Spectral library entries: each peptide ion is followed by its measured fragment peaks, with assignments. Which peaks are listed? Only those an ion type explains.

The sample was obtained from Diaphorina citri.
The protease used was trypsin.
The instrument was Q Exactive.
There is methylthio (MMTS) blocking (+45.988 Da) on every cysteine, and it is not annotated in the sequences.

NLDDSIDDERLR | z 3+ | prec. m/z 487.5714
  102.06,42 immonium E
  175.12,90 y1
  200.14,94 a2
  287.18,70 y4^2+
  344.69,44 y5^2+
  502.27,32 y8^2+
  559.77,32 y9^2+
  617.29,100 y10^2+
Reliability: 99%

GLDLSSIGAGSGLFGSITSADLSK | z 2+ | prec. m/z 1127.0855
  171.11,9 b2
  201.12,14 internal-LS
  234.14,11 y2
  258.15,8 a3
  286.14,29 b3
  298.14,6 internal-DLS-18
  316.15,8 internal-DLS
  345.18,7 internal-SSIG
  347.23,10 y3
  371.23,7 a4
  399.23,10 b4
  462.25,12 y4
  468.25,8 b5-18
  486.26,9 b5
  533.30,8 y5
  555.28,17 b6-18
  573.29,10 b6
  620.32,19 y6
  668.36,8 b7-18
  686.38,6 b7
  721.37,33 y7
  834.45,10 y8
  921.49,7 y9
  978.51,34 y10
  1118.57,6 parent-17^2+
  1238.66,8 y12
  1295.68,30 y13
  1382.70,19 y14
  1421.71,7 y15-18
  1439.73,45 y15
  1510.76,19 y16
  1549.81,7 y17-18
  1567.80,100 y17
  1680.86,15 y18
  1767.92,18 y19
  1836.96,6 y20-18
  1854.92,12 y20
Reliability: 99%